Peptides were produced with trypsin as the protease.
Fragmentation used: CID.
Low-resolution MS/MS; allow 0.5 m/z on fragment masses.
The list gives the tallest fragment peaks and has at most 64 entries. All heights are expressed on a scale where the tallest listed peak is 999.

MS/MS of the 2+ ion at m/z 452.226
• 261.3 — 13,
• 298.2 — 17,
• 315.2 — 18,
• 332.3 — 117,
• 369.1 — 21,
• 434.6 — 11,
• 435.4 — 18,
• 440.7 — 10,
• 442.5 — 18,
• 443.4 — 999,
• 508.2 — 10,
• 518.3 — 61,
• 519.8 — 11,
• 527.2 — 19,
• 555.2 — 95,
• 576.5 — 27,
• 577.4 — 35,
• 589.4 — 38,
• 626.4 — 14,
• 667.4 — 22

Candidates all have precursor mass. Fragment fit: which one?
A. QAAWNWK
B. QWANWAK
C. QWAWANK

QWAWANK, option C. Looking at matched b and y ions, we get 0 for A, 3 for B and 5 for C.

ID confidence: very strong
Matched peaks:
p-H2O++: 443.4
y(3): 332.3
b(4)-NH3: 555.2
y(4): 518.3
y(5): 589.4
b(3)-NH3: 369.1